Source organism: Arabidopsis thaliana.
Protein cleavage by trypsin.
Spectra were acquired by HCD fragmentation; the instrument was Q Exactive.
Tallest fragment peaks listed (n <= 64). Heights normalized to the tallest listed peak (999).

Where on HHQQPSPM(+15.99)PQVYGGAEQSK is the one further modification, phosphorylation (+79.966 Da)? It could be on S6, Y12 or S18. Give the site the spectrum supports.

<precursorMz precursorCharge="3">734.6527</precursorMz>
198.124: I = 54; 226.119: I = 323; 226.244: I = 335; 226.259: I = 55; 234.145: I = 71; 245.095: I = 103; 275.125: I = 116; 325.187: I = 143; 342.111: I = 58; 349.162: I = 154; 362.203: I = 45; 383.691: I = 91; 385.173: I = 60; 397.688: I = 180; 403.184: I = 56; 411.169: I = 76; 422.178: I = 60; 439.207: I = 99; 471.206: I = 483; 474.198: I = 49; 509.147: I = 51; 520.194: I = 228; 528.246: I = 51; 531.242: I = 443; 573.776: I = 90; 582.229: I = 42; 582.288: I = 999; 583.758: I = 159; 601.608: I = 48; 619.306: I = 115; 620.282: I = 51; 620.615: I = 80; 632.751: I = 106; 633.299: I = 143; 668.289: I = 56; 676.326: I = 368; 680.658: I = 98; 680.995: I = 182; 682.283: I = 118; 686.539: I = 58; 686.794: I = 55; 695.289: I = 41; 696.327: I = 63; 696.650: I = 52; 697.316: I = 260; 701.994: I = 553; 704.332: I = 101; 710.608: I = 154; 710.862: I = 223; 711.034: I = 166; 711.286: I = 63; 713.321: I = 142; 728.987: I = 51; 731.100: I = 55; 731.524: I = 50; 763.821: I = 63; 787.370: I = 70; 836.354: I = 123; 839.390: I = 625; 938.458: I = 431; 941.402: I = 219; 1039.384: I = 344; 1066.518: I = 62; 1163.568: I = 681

S6 bears the modification, and the peptide is HHQQPS(+79.97)PM(+15.99)PQVYGGAEQSK. The ion evidence from y11²⁺ at 582.288, y8 at 839.390 and y11 at 1163.568 matches a modified S6 and not a modification on Y12. Localization to S6 is in line with y11²⁺ at 582.288, y8 at 839.390 and y11 at 1163.568; localization to S18 is not.

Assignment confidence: firm, 99%
Labelled peaks: 582.288: y11²⁺, 1163.568: y11, 839.390: y8, 701.994: precursor-H3PO4³⁺, 471.206: b8-H3PO4²⁺, 531.242: b4, 938.458: y9, 676.326: y7, 1039.384: b8, 226.119: QP internal, 697.316: b6-H3PO4, 520.194: b8²⁺, 941.402: b8-H3PO4, 397.688: b7-H3PO4²⁺, 583.758: b10-H3PO4²⁺, 349.162: b6-H3PO4²⁺, 325.187: PQV internal, 633.299: b11-H3PO4²⁺, 713.321: precursor-CH4SO³⁺, 836.354: y15²⁺, 682.283: b11²⁺, 275.125: b2, 619.306: y6, 632.751: b10²⁺, 245.095: PM(+15.99) internal, 704.332: y13²⁺, 573.776: y11-NH3²⁺, 234.145: y2, 787.370: y15-H3PO4²⁺, 763.821: b12²⁺, 1066.518: y10, 385.173: b3-H2O, 403.184: b3, 198.124: QP-CO internal, 509.147: PS(+79.97)PM(+15.99) internal, 362.203: y3